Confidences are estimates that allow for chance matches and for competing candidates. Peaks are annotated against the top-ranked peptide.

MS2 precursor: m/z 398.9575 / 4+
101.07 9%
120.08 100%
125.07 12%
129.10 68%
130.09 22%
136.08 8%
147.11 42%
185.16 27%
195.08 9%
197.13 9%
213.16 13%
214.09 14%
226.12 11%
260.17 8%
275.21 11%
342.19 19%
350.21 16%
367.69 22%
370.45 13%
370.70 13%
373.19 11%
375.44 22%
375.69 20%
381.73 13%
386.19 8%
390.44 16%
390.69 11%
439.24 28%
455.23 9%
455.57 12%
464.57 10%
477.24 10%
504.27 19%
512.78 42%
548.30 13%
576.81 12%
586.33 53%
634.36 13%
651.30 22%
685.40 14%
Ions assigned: 101.07 Q immonium; 120.08 F immonium; 129.10 y1-H2O; 130.09 y1-NH3; 147.11 y1; 195.08 b2-NH3; 226.12 int. PQ; 260.17 y4^2; 275.21 y2; 342.19 y8^3; 370.45 y13^4; 370.70 y13^4 iso1; 381.73 y6^2; 439.24 y7^2; 504.27 y8-NH3^2; 512.78 y8^2; 548.30 y9^2; 576.81 y10^2; 634.36 y5; 651.30 b12-NH3^2
Candidate: NPQTGAFDKDMLKK
How sure: firm
Modified residues: none
Backbone bonds with an ion: 10 of 13
Neutral mass: 1591.801 Da

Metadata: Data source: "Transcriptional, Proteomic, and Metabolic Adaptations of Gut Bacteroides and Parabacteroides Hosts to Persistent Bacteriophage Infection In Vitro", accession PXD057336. Proteins were digested with trypsin. Instrument: Orbitrap Exploris 480; fragmentation: HCD.